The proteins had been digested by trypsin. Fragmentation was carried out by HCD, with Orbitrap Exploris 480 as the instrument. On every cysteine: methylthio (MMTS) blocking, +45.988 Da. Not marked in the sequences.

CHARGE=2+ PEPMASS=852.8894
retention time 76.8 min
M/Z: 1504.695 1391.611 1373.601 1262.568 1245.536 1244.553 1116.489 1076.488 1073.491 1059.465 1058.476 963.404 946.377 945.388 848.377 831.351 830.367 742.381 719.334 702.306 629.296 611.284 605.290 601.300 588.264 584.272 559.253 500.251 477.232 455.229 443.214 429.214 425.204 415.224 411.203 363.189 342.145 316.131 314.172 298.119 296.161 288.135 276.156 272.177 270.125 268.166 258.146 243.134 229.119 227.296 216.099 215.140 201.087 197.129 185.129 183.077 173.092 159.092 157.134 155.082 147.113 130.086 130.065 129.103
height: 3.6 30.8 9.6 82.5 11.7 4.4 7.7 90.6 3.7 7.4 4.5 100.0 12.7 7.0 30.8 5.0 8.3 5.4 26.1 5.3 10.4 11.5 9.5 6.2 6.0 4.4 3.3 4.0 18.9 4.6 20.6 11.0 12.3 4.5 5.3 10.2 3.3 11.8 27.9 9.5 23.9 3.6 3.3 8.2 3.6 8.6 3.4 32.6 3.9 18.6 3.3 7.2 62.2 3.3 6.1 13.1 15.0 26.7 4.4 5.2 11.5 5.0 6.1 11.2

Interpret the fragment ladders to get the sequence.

The 2+ precursor ion, m/z 852.8894, has neutral mass 1703.764 Da.

Here is the y series, read from the C-terminus and starting from water plus a proton (19.018):
y1 147.113: +128.095 = K
y2 276.156: +129.043 = E
y3 363.189: +87.033 = S
y4 477.232: +114.043 = N
y5 605.290: +128.058 = Q
y6 719.334: +114.044 = N
y7 848.377: +129.043 = E
y8 963.404: +115.027 = D
y9 1076.488: +113.084 = L/I
y10 1262.568: +186.080 = W
y11 1391.611: +129.043 = E
y12 1504.695: +113.084 = L/I
The whole peptide (MH+) lies 200.08 above the last y ion, matching a gap consistent with A + E

b ladder (N-terminus first), start = proton (1.007):
b2 201.087: +200.080 = a gap consistent with A + E
b3 314.172: +113.085 = L/I
b4 443.214: +129.042 = E
b5 629.296: +186.082 = W
b6 742.381: +113.085 = L/I

Partial sequence: [gap 200.080]LEWLDENQNSEK. Mass does not tell L from I, so L stands for either.

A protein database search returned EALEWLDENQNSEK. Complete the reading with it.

EA accounts for the 200.080 gap (calc. 200.080).
Its calculated mass is 1703.764 Da, and the precursor gives 1703.764.

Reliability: 99%
Fragment matches: 963.404: y8; 1076.488: y9; 1262.568: y10; 201.087: b2; 243.134: internal LE; 848.377: y7; 1391.611: y11; 314.172: b3; 159.092: imm(W); 719.334: y6; 296.161: b3-18; 443.214: b4; 477.232: y4; 173.092: a2; 183.077: b2-18; 946.377: y8-17; 425.204: b4-18; 316.131: internal EW; 1245.536: y10-17; 611.284: b5-18; 147.113: y1; 129.103: y1-18; 429.214: internal LEW; 629.296: b5; 363.189: y3; 1373.601: y11-18; 298.119: internal EW-18; 605.290: y5; 830.367: y7-18; 1059.465: y9-17; 215.140: internal LE-28; 945.388: y8-18; 601.300: a5; 185.129: internal AL; 588.264: y5-17; 742.381: b6; 411.203: internal LEW-18; 702.306: y6-17; 831.351: y7-17; 130.086: y1-17; 1058.476: y9-18; 157.134: internal AL-28; 1244.553: y10-18; 500.251: internal ALEW; 229.119: internal LD; 1504.695: y12; 288.135: internal EW-28; 258.146: y2-18; 276.156: y2